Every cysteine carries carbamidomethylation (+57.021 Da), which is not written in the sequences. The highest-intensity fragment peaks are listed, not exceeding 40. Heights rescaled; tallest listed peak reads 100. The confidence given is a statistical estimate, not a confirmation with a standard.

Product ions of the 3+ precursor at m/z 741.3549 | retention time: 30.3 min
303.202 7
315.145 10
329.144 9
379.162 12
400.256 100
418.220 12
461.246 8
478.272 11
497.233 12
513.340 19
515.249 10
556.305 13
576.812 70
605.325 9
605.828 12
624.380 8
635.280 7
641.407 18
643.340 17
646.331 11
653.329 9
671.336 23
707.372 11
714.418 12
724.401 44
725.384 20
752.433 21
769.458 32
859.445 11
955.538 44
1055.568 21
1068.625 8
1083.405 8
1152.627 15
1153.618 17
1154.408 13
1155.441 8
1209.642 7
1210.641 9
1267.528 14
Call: SQYANAM[Oxidation]EGDALWQQLPVGK 99%
Monoisotopic mass: 2221.0474 Da
Error: -2.0 ppm
Matched intensity: 41%
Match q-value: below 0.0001
Taxon: Myxococcus xanthus
Observed mass: 2221.043 Da
Order taken from the database: S1-Y3, A4-A6, M7-D10, V18-K20
Annotated peaks:
| m/z | ion |
|---|---|
| 303.202 | y3 |
| 315.145 | internal-WQ |
| 379.162 | b3 |
| 400.256 | y4 |
| 478.272 | y8^2 |
| 513.340 | y5 |
| 635.280 | b6 |
| 752.433 | y7-17 |
| 769.458 | y7 |
| 955.538 | y8 |
| 1068.625 | y9 |
| 1083.405 | b10 |
| 1267.528 | b12 |

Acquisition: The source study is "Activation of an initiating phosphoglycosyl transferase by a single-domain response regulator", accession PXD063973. The sample was prepared from Myxococcus xanthus DK 1622. Sample details: strain: DK1622 background; material: cells. Digested with trypsin. Acquisition details: instrument Orbitrap Exploris 480, fragmentation HCD.